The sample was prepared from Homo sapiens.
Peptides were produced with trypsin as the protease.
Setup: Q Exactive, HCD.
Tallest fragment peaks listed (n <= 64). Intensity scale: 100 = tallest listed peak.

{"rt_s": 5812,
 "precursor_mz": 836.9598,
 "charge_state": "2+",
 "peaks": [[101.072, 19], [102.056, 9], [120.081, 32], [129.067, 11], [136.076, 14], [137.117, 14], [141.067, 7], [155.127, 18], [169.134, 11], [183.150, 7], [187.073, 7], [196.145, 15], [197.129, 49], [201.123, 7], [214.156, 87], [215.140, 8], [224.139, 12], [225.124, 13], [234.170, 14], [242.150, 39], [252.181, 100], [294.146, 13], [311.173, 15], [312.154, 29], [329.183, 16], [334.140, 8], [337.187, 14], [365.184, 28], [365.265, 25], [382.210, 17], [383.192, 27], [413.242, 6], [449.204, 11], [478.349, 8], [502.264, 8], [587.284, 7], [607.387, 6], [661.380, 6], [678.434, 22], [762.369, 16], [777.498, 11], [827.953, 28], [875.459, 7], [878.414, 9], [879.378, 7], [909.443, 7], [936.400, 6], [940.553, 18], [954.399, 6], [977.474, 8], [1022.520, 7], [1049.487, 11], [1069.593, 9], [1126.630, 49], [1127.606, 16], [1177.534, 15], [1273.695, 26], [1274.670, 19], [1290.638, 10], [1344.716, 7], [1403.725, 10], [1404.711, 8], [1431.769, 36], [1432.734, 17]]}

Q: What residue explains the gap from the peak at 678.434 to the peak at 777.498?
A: The distance between the peaks is 99.064, which fits the residue mass of valine (V), 99.068.

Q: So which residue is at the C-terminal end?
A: Lysine, written K.

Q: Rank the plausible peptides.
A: QLSAFGEYVAEILPK[+8.0142] [99%]

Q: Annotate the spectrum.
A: y2 = 252.181, a2 = 214.156, y10 = 1126.630, b2 = 242.150, y13 = 1431.769, F immonium = 120.081, b3-NH3 = 312.154, precursor-H2O(2+) = 827.953, b4-NH3 = 383.192, y11 = 1273.695, y3 = 365.265, y6 = 678.434, a1 = 101.072, y1 = 155.127, b4-H2O = 382.210, b3 = 329.183, b3-H2O = 311.173, Y immonium = 136.076, y2-H2O = 234.170, y1-H2O = 137.117, b2-NH3 = 225.124, b2-H2O = 224.139, y7 = 777.498, b10-NH3 = 1049.487, internal-GEYV = 449.204, b12-H2O = 1290.638, b13-H2O = 1403.725, E immonium = 102.056, b8-H2O = 878.414, b9-H2O = 977.474, b13-NH3 = 1404.711, y4 = 478.349, internal-FGE = 334.140, internal-GE = 187.073, b6-NH3 = 587.284, internal-LS = 201.123, y5 = 607.387, internal-VAEI = 413.242

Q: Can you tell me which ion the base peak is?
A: m/z 252.181 is y2: the last 2 residues (PK), charge 1+.

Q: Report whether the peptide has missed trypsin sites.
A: None.

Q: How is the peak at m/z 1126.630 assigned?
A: Peak m/z 1126.630 -> y10: the last 10 residues (GEYVAEILPK), charge 1+.

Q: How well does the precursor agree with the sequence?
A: The error is +5.2 ppm relative to the theoretical m/z of 836.9554.